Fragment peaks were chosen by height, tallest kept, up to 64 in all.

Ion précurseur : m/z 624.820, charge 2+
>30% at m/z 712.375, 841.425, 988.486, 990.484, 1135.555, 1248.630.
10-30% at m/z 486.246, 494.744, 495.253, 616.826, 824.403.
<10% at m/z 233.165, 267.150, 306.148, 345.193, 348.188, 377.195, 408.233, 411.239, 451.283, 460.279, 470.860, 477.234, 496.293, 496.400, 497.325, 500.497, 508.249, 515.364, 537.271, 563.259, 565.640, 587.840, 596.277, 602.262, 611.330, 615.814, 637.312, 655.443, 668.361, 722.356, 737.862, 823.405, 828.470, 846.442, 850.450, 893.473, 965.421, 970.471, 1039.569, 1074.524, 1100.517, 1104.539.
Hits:
1. IFFETDHLAR, 99%
Chemical formula: C58H85N15O16
Intensity explained: 50%
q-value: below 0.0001
Source protein: TIGR02757 family protein (SAMN05444388_105197, A0A1M5P127)
Species: Flavobacterium johnsoniae
Residues whose order the peaks leave open: H7-A9
Annotation:
| m/z | ion |
|---|---|
| 233.165 | a2 |
| 408.233 | b3 |
| 494.744 | y8^2 |
| 496.293 | y4 |
| 537.271 | b4 |
| 611.330 | y5 |
| 615.814 | parent-H2O^2 |
| 712.375 | y6 |
| 823.405 | y7-H2O |
| 824.403 | y7-NH3 |
| 841.425 | y7 |
| 970.471 | y8-H2O |
| 988.486 | y8 |
| 1074.524 | b9 |
| 1135.555 | y9 |

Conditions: Sample source (organism): Flavobacterium johnsoniae. Peptides were produced with trypsin as the protease. MS instrument: timsTOF Pro.